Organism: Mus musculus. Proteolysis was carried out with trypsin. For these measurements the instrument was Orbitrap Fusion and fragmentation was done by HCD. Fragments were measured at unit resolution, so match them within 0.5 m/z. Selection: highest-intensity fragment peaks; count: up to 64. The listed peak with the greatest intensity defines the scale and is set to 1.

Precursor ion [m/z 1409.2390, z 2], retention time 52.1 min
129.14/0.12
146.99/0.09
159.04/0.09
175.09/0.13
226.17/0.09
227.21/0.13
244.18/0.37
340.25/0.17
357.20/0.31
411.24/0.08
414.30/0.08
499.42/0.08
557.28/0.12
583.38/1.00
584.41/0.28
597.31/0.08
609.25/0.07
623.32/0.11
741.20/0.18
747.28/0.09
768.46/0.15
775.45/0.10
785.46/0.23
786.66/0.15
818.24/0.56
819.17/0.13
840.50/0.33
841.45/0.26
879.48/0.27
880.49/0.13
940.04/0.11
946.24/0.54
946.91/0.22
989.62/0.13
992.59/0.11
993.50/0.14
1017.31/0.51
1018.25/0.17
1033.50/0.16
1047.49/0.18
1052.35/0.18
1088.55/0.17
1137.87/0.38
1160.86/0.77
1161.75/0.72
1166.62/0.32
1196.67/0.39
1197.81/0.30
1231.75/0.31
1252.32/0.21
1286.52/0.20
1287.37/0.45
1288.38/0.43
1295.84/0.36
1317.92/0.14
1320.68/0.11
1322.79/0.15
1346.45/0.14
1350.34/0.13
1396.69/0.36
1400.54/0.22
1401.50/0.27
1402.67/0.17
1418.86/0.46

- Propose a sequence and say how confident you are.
  1) IDQGLEEPGKEPKEAGALDSGIPELPK (confidence 90%)

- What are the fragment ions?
  129.14 y1-H2O | 146.99 y1 | 226.17 y2-H2O | 227.21 y2-NH3 | 244.18 y2 | 340.25 y3-NH3 or b3-NH3 | 357.20 b3 or y3 | 414.30 b4 | 583.38 y5 | 584.41 y5 isotope | 768.46 b7-NH3 | 785.46 b7 | 840.50 y8 | 940.04 y18²⁺ | 989.62 b19²⁺ | 1017.31 y20²⁺ | 1166.62 b23²⁺ | 1196.67 y12 | 1197.81 y12 isotope | 1396.69 y14 | 1400.54 precursor-H2O²⁺

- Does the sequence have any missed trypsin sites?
  Missed cleavage count: 2; located after K10 and K13.

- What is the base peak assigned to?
  For m/z 583.38, the assignment is y5: the last 5 residues (PELPK), charge 1+.

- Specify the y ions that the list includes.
  y1, y2, y5, y8, y12, y14, y18 and y20.

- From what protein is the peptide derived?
  Nestin (Nes, Q6P5H2), residues 1390 to 1416.